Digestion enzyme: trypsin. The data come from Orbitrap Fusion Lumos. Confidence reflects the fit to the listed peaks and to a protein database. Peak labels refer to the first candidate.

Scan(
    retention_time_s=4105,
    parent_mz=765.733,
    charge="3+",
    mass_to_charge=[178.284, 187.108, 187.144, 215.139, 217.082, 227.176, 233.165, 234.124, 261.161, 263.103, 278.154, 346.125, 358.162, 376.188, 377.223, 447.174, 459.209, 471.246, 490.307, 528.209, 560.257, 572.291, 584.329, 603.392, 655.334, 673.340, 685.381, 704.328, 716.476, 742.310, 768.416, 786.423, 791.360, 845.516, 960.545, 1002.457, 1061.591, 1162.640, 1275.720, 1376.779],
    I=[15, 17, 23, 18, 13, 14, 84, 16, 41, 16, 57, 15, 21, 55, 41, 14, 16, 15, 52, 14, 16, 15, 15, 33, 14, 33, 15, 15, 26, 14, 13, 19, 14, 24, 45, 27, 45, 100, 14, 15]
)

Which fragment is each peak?
internal TI-CO 187.144, internal TI 215.139, internal TD 217.082, internal LL 227.176, a2 233.165, b2 261.161, internal FD 263.103, y2 278.154, internal TDE 346.125, internal DEL 358.162, b3 376.188, y3 377.223, internal TTDE 447.174, internal TDEL 459.209, internal DELL 471.246, y4 490.307, y5 603.392, b6 704.328, y6 716.476, b7 791.360, y7 845.516, y8 960.545, b9-H2O 1002.457, y9 1061.591, y10 1162.640, y11 1275.720, y12 1376.779

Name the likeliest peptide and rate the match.
IFDVDNSQTITTDELLLVMK, very strong

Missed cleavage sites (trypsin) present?
No missed sites.

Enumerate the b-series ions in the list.
b2, b3, b6 and b7.

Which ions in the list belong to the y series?
y2, y3, y4, y5, y6, y7, y8, y9, y10, y11 and y12.